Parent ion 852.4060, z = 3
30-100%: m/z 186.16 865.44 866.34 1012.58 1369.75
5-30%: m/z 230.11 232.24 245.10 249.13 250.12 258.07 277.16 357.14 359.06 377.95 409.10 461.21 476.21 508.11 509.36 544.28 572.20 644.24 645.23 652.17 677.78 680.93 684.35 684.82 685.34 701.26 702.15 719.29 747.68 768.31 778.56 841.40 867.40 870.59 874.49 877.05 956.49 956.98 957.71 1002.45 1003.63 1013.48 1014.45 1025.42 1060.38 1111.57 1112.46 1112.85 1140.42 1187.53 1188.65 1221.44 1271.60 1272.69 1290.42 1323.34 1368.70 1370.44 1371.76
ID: LYTEHGN(+0.98)GEGKPC(+57.02)VFPFIFEGR
Match confidence: very likely, 90%
Competing matches: none in contention
Modifications: deamidation on N7 and carbamidomethylation on C13
Calculated monoisotopic mass: 2554.1951 Da
Precursor mass error: +0.4 ppm
Intensity explained: 53%
Backbone bonds with an ion: 15 of 21
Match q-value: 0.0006
Species: Mus musculus
Fragment assignments: 232.24 [y2] | 249.13 [a2] | 277.16 [b2] | 508.11 [y4] | 644.24 [b5] | 645.23 [b5 iso1] | 684.82 [y11^2] | 701.26 [b6] | 768.31 [y6] | 865.44 [y7] | 866.34 [y7 iso1] | 870.59 [y15^2] | 956.49 [y17^2] | 1002.45 [b9] | 1003.63 [b9 iso1] | 1012.58 [y8] | 1013.48 [y8 iso1] | 1025.42 [y18^2] | 1111.57 [y9] | 1112.46 [y9 iso1] | 1140.42 [y20^2] | 1187.53 [b11] | 1188.65 [b11 iso1] | 1221.44 [y21^2] | 1271.60 [y10] | 1272.69 [y10 iso1] | 1368.70 [y11]

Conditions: The sample originates from Mus musculus. Enzyme used for proteolysis: trypsin. Fragments were measured at unit resolution, so match them within 0.5 m/z.